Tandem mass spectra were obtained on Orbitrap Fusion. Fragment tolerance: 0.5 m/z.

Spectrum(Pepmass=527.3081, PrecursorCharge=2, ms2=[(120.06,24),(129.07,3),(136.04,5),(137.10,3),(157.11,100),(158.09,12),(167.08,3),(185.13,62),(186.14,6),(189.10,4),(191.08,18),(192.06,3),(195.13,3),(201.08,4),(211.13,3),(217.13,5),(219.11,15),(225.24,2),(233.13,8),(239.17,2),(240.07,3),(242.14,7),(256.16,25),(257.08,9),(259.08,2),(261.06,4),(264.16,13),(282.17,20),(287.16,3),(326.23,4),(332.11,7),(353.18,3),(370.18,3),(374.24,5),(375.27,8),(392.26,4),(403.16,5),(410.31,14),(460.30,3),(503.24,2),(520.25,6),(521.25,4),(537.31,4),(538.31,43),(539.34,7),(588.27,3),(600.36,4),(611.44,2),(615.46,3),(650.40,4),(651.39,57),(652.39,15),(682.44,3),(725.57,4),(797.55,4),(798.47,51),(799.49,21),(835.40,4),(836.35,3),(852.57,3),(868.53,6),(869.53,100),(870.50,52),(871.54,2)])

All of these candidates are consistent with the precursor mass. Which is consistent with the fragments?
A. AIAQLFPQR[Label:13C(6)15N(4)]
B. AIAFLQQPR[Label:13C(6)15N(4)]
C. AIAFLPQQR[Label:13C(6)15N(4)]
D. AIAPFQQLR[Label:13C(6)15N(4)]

B.

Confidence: 0.99
Ion assignments: 282.17 y2, 410.31 y3, 538.31 y4, 651.39 y5, 326.23 y5++, 798.47 y6, 869.53 y7, 256.16 b3, 403.16 b4, 264.16 y2-H2O, 392.26 y3-H2O, 520.25 y4-H2O, 157.11 a2, 375.27 a4, 185.13 y1 or b2, 120.06 Imm-F, 539.34 y4 isotope, 652.39 y5 isotope, 799.49 y6 isotope, 870.50 y7 isotope